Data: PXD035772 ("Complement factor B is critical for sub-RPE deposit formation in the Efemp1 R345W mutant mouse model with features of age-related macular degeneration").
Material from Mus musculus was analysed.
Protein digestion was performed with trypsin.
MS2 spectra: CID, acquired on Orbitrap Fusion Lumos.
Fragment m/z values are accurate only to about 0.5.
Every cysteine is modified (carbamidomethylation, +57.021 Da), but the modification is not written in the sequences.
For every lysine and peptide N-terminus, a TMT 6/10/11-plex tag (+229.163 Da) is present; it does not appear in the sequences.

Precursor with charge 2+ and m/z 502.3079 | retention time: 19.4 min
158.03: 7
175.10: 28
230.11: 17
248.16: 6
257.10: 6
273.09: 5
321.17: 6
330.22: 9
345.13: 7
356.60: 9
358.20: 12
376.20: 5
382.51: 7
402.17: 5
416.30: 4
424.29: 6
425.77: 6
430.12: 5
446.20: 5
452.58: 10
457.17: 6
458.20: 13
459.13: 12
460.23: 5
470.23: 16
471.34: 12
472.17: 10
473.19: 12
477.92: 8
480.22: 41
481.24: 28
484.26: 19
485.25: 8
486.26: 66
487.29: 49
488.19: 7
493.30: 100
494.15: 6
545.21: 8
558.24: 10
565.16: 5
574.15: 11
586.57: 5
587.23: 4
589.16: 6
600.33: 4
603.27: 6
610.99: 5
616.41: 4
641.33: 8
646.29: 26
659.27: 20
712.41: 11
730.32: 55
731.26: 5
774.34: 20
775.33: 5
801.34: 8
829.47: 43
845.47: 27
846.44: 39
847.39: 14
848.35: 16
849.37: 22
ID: QTVTAVR, 0.98
Formula: C40[13C]4H79N12[15N]O13
Calculated monoisotopic mass: 1002.6025 Da
Matched intensity: 38%
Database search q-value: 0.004
Source protein: Regulator of G-protein signaling 9 (Rgs9, O54828)
Protein's organism: Mus musculus
Measured neutral mass: 1002.601 Da
Peak assignments:
158.03: 7 = y1-NH3
175.10: 28 = y1
230.11: 17 = none
248.16: 6 = none
257.10: 6 = y2-NH3
273.09: 5 = y5(2+)
321.17: 6 = none
330.22: 9 = a1
345.13: 7 = y3
356.60: 9 = none
358.20: 12 = b1
376.20: 5 = none
382.51: 7 = none
402.17: 5 = none
416.30: 4 = none
424.29: 6 = none
425.77: 6 = none
430.12: 5 = none
446.20: 5 = y4
452.58: 10 = none
457.17: 6 = none
458.20: 13 = none
459.13: 12 = none
460.23: 5 = none
470.23: 16 = none
471.34: 12 = none
472.17: 10 = none
473.19: 12 = none
477.92: 8 = none
480.22: 41 = none
481.24: 28 = none
484.26: 19 = none
485.25: 8 = none
486.26: 66 = none
487.29: 49 = none
488.19: 7 = none
493.30: 100 = prec-H2O(2+)
494.15: 6 = none
545.21: 8 = y5
558.24: 10 = b3
565.16: 5 = none
574.15: 11 = none
586.57: 5 = none
587.23: 4 = none
589.16: 6 = none
600.33: 4 = none
603.27: 6 = none
610.99: 5 = none
616.41: 4 = none
641.33: 8 = b4-H2O
646.29: 26 = y6
659.27: 20 = b4
712.41: 11 = b5-H2O
730.32: 55 = b5
731.26: 5 = b5 13C
774.34: 20 = none
775.33: 5 = none
801.34: 8 = none
829.47: 43 = b6
845.47: 27 = none
846.44: 39 = none
847.39: 14 = none
848.35: 16 = none
849.37: 22 = none